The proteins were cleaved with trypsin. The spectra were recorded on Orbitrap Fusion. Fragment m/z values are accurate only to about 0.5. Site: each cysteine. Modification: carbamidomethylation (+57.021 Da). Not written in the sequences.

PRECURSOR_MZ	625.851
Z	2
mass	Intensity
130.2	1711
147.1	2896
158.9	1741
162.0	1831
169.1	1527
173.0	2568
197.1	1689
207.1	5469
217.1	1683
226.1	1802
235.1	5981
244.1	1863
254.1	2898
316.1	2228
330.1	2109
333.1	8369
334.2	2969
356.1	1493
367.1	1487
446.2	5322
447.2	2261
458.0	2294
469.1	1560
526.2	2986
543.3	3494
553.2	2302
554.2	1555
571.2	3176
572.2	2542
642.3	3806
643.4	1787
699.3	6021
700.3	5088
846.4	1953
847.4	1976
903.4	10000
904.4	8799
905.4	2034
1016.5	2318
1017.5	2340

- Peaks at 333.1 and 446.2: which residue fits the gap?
  Gap: 113.1 | Match: leucine or isoleucine (L/I) | Residue mass: 113.1

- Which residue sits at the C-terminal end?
  K, lysine.

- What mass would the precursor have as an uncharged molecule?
  1249.687 Da, the result of (m/z minus 1.00728) times 2.

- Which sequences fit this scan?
  #1 FSIGFGPVIWK (confident, 99%)

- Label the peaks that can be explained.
  147.1 [y1], 158.9 [immonium W], 207.1 [a2], 217.1 [b2-H2O], 235.1 [b2], 316.1 [y2-NH3], 330.1 [b3-H2O], 333.1 [y2], 446.2 [y3], 642.3 [y5], 643.4 [y5 M+1], 699.3 [y6], 846.4 [y7], 903.4 [y8], 1016.5 [y9]